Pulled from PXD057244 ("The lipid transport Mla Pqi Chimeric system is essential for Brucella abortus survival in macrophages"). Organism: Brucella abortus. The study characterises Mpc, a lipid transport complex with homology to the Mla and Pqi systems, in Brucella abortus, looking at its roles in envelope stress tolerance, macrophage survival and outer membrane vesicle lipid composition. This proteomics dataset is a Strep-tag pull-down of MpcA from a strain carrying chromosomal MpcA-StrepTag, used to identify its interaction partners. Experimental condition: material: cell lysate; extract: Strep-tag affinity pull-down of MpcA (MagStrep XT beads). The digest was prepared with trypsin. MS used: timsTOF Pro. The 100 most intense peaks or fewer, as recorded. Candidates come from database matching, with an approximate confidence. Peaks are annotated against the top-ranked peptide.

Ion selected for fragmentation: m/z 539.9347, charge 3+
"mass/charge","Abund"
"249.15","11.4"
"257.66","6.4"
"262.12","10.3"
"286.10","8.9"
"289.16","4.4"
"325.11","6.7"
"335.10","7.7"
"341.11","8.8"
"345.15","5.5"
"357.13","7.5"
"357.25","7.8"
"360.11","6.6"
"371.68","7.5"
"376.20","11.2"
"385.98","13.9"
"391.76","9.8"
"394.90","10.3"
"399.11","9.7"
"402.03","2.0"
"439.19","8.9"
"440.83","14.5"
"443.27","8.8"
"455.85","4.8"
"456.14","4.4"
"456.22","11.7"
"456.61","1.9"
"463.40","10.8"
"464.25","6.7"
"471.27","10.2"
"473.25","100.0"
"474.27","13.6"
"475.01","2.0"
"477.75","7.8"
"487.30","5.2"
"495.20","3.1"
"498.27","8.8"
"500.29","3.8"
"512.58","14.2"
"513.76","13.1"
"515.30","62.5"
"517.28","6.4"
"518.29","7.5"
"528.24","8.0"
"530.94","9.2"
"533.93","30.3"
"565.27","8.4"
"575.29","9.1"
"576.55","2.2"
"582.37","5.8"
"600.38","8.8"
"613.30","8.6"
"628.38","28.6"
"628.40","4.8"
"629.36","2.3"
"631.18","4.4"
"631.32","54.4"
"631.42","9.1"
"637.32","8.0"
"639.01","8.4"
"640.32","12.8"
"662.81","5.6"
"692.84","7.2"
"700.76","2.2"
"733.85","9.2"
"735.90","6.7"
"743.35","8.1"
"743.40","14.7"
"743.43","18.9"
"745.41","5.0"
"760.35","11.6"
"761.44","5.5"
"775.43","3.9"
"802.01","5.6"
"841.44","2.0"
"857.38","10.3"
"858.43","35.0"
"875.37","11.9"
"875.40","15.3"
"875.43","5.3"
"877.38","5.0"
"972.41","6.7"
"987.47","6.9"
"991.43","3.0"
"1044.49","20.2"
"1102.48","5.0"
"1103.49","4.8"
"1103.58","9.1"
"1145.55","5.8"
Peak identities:
473.25 → y4
515.30 → b5
631.32 → y6
858.43 → b8
533.93 → precursor-H2O 3+
628.38 → b6
1044.49 → b10
743.40 → b7
875.37 → y8
456.22 → y4-NH3
760.35 → y7
249.15 → b5-H2O 2+
376.20 → y3
857.38 → y8-H2O
498.27 → b5-NH3
600.38 → a6
613.30 → y6-H2O
371.68 → y7-H2O 2+
987.47 → b9
972.41 → y9-H2O
360.11 → DDE internal
1145.55 → b11
487.30 → a5
289.16 → y2
Ranked matches:
#1 RGSLTIDDEGTPSNR (confidence 0.99)
Mods: none | Chemical formula: C64H108N22O27 | Cleavages seen: 9 of 14 | Residues whose order the peaks leave open: R1-T5, N14-R15